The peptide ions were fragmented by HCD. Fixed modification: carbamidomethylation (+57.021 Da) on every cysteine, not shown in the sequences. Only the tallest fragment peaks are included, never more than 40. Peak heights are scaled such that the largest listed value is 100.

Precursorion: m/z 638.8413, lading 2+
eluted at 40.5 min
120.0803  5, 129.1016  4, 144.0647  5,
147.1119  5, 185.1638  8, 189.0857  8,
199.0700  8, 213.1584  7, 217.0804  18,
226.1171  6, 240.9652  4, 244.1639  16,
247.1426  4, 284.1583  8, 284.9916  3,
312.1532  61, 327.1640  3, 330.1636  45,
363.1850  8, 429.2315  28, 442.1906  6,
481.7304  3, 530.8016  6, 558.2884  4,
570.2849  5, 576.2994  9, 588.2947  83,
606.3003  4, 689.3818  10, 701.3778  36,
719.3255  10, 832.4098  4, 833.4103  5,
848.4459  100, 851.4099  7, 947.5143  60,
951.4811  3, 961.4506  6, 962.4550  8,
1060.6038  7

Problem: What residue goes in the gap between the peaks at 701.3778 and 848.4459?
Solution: The separation is 147.0681, consistent with phenylalanine (F) at residue mass 147.0684.

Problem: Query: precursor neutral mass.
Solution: Result 1275.668 Da; calc: (m/z − 1.00728) × 2.

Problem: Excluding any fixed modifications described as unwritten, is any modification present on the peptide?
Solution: Nope.

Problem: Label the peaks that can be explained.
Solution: y1 +K (147.1119) | y3 +TD (363.1850) | y5 +PQ (588.2947) | y6 +L (701.3778) | y7 +F (848.4459) | y8 +V (947.5143) | y9 +I (1060.6038) | y9++ (530.8016) | b2 +DT (217.0804) | b3 +I (330.1636) | b4 +V (429.2315) | b5 +F (576.2994) | b6 +L (689.3818) | y1-H2O (129.1016) | y5-H2O (570.2849) | b2-H2O (199.0700) | b3-H2O (312.1532) | b5-H2O (558.2884) | a2 (189.0857) | int(IV-CO) (185.1638) | int(IV) (213.1584) | int(PQ) (226.1171) | int(VF) (247.1426) | int(PQT) (327.1640) | int(PQTD) (442.1906) | imm(F) (120.0803)

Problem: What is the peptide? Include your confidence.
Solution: DTIVFLPQTDK
Confidence in the match: near certain, 99%

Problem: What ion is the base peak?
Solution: The peak at m/z 848.4459 belongs to y7, i.e. the last 7 residues (FLPQTDK), charge 1+.